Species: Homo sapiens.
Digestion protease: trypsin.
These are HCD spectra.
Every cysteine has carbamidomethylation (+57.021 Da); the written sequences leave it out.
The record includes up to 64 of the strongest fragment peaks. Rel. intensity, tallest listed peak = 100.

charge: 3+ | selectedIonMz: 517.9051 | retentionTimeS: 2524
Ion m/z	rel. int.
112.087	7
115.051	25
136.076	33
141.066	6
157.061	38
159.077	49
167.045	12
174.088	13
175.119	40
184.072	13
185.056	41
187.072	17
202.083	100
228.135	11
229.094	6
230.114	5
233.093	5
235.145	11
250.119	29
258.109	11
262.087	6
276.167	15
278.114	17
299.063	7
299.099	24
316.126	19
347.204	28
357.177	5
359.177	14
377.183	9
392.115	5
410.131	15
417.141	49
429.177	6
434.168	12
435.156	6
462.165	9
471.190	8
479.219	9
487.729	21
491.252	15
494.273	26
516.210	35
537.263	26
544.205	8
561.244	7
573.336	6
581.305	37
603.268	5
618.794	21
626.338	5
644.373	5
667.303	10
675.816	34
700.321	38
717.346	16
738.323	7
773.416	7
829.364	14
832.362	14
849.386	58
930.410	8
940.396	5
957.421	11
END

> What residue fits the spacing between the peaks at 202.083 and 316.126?
The gap equals 114.043 and corresponds to asparagine (N), which has a residue mass of 114.043.

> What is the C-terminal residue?
Arginine [R].

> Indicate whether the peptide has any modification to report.
None.

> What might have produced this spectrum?
1. SNNYVQEPECRR (prob. 99%)

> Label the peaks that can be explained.
175.119  y1
491.252  y3
717.346  y5
359.177  y5++
487.729  y7++
537.263  y8++
618.794  y9++
675.816  y10++
202.083  b2
316.126  b3
603.268  y4-NH3
700.321  y5-NH3
829.364  y6-NH3
957.421  y7-NH3
479.219  y7-NH3++
667.303  y10-NH3++
184.072  b2-H2O
185.056  b2-NH3
299.099  b3-NH3
462.165  b4-NH3
174.088  a2
228.135  VQ internal
229.094  NN internal
230.114  QE-CO internal
250.119  NY-CO internal
258.109  QE internal
278.114  NY internal
357.177  VQE internal
377.183  NYV internal
112.087  imm(R-NH3)
136.076  imm(Y)

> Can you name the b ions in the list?
b2 and b3.

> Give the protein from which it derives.
Transcription termination factor 4, mitochondrial (MTERF4, Q7Z6M4), residues 60 to 71.